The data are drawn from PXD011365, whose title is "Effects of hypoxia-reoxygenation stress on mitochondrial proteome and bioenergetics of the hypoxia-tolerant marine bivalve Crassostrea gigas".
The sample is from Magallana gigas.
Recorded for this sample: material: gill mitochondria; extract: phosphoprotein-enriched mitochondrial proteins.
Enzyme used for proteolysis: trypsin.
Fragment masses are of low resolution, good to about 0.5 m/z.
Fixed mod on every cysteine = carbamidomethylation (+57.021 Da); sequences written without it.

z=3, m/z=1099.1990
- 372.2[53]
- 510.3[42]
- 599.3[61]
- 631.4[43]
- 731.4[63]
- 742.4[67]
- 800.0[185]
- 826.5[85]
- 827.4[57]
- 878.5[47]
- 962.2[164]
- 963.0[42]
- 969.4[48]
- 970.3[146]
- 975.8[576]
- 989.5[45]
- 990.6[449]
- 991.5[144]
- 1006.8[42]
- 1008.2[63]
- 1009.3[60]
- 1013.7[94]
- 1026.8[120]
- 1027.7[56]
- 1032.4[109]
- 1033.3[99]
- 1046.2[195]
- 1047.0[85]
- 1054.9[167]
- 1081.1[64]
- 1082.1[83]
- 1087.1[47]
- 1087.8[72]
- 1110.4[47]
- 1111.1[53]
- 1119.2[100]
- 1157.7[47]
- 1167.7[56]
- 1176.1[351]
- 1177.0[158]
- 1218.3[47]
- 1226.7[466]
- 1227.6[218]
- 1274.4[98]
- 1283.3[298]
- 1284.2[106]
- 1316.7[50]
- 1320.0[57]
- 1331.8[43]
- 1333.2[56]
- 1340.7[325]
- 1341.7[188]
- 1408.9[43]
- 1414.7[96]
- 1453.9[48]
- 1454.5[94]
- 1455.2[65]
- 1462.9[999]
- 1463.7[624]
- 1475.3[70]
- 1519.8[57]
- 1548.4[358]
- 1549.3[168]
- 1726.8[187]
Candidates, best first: {"TVGNPFDLTNEQGPQVDQEQTDKIMSYIK": "99%"}
Modified residues: none | Calculated mass: 3294.5714 Da | Precursor mass error: +1.1 ppm | Bonds covered: 12 of 28 | Order taken from the database: T1-V2, L8-T9, G13-D17, Q18-M25, S26-K29
What each peak is: y4 (510.3) | y12 2+ (742.4) | y17 2+ (990.6) | y18 2+ (1054.9) | y19 2+ (1119.2) | y20 2+ (1176.1) | y22 2+ (1283.3) | y23 2+ (1340.7) | y24 2+ (1414.7) | y25 2+ (1462.9) | y25 3+ (975.8) | y26 2+ (1519.8) | y26 3+ (1013.7) | y27 2+ (1548.4) | y27 3+ (1032.4) | b4 (372.2) | b7 (731.4) | b12 (1316.7) | y23-H2O 2+ (1331.8) | b6-NH3 (599.3) | b8-H2O (826.5) | b15 2+ or y13 2+ (800.0) | y16 2+ or b18-H2O 2+ (962.2) | b19-H2O 2+ or y27-H2O 3+ (1026.8) | y10 or y21 2+ (1226.7) | y22-H2O 2+ or y22-NH3 2+ (1274.4)